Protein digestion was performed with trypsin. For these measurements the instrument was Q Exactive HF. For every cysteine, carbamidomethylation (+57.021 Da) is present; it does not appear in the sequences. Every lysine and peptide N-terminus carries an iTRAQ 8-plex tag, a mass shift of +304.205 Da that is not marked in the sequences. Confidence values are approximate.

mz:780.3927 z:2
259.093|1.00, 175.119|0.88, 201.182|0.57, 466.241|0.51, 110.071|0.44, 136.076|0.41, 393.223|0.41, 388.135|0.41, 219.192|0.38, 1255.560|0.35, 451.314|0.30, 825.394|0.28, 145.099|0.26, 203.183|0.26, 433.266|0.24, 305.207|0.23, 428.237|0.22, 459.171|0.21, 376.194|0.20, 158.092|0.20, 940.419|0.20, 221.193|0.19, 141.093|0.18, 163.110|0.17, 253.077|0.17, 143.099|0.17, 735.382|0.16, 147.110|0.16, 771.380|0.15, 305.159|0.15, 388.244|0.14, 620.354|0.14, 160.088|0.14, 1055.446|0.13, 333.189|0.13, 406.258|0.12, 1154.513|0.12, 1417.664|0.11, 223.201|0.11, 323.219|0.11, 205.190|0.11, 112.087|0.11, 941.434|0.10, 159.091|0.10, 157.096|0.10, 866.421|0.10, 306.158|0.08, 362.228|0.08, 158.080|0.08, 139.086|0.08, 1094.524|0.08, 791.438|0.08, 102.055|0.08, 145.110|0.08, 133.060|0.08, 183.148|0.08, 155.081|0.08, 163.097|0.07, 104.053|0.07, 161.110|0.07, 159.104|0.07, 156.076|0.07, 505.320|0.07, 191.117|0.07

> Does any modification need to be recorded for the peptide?
None to report.

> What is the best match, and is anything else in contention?
TVDDMIDQYR
Reliability: 0.90

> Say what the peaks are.
175.119,y1
466.241,y3
825.394,y6
940.419,y7
1055.446,y8
1154.513,y9
406.258,b1
620.354,b3
735.382,b4
866.421,b5
1094.524,b7
158.092,y1-NH3
771.380,parent-H2O++
104.053,immonium M
112.087,immonium R-NH3
136.076,immonium Y